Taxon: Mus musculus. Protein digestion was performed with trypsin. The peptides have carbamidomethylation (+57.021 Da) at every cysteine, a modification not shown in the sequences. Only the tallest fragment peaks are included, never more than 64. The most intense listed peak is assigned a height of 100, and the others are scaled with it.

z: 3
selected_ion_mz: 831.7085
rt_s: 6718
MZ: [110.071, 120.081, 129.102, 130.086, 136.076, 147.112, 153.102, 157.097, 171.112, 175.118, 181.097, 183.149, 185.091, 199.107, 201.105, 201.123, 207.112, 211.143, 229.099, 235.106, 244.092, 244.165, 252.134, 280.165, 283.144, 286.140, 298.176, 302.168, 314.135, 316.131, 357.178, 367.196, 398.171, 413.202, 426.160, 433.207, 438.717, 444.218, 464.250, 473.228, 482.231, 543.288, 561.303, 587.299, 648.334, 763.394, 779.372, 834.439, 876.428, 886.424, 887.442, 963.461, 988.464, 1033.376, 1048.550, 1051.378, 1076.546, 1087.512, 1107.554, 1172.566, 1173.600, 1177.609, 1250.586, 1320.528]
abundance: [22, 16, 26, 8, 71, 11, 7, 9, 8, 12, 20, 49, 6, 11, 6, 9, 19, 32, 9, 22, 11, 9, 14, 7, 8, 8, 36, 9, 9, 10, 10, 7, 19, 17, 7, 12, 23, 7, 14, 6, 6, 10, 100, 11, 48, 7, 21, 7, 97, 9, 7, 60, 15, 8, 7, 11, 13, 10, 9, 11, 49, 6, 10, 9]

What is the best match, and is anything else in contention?
YAYFN[Deamidated]GCSSPTAPLSPMSPPGYK
Confidence in the match: 90%

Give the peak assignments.
120.081 (imm(F)), 129.102 (y1-18), 130.086 (y1-17), 136.076 (imm(Y)), 147.112 (y1), 157.097 (int SP-28), 171.112 (int PT-28), 181.097 (int PT-18), 183.149 (int PL-28), 185.091 (int SP), 199.107 (int PT), 201.105 (int PM-28), 201.123 (int LS), 207.112 (a2), 211.143 (int PL), 229.099 (int PM), 235.106 (b2), 252.134 (int PPG), 280.165 (int PLS-18), 286.140 (int SPT), 298.176 (int PLS), 316.131 (int SPM), 357.178 (int SPTA), 367.196 (y3), 398.171 (b3), 438.717 (y8(2+)), 464.250 (y4), 473.228 (y9-18(2+)), 482.231 (y9(2+)), 561.303 (y5), 587.299 (y11(2+)), 648.334 (y6), 779.372 (y7), 876.428 (y8), 963.461 (y9), 1033.376 (b9-18), 1051.378 (b9), 1076.546 (y10), 1173.600 (y11), 1320.528 (b12)

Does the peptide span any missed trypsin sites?
None present.

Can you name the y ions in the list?
y1, y3, y4, y5, y6, y7, y8, y9, y10 and y11.

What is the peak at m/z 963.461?
The peak at m/z 963.461 comes from y9, that is, the last 9 residues (SPMSPPGYK), charge 1+.